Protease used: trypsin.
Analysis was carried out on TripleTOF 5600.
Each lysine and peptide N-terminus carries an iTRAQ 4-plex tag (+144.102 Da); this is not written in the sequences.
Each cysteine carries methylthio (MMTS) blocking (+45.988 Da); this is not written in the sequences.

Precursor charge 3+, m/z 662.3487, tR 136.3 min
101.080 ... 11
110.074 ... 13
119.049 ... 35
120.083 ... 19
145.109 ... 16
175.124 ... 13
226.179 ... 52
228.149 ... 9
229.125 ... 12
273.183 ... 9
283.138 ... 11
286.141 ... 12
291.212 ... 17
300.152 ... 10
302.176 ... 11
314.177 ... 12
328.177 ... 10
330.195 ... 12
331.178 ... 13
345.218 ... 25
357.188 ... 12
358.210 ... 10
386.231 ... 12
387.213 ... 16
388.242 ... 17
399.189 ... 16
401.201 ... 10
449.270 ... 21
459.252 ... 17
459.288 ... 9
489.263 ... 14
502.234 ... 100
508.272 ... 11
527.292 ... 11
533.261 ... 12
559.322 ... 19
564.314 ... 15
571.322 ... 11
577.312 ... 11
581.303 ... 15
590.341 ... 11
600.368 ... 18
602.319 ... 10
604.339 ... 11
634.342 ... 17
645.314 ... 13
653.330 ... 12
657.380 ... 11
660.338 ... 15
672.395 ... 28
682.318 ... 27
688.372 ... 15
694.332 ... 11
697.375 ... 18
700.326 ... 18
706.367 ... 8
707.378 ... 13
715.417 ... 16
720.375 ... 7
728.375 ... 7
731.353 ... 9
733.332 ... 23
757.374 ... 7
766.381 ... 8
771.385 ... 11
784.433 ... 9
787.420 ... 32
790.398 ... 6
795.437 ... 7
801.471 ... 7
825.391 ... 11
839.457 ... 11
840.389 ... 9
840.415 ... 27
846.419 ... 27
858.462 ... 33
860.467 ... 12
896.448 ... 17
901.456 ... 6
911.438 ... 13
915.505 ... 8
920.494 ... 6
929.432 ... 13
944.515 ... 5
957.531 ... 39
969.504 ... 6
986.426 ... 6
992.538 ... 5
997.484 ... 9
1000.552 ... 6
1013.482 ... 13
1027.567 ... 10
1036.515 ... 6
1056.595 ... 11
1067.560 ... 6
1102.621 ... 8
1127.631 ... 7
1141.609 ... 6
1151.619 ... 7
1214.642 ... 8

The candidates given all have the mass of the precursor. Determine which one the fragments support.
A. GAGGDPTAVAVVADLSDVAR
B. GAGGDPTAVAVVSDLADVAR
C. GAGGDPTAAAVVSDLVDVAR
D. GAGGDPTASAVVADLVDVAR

Select D (GAGGDPTASAVVADLVDVAR). The number of matched b and y ions is 7 for A, 7 for B, 9 for C and 15 for D.

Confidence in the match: 99%
Ion assignments:
345.218: y3 +VAR
559.322: y5 +VD
672.395: y6 +L
787.420: y7 +D
858.462: y8 +A
957.531: y9 +V
1056.595: y10 +V
1127.631: y11 +A
564.314: y11^2
1214.642: y12 +S
330.195: b3 +GAG
387.213: b4 +G
502.234: b5 +D
700.326: b7 +PT
771.385: b8 +A
929.432: b10 +SA
229.125: y2-17
634.342: y13-18^2
682.318: b7-18
840.389: b9-18
911.438: b10-18
300.152: internal-ADL
145.109: tag ion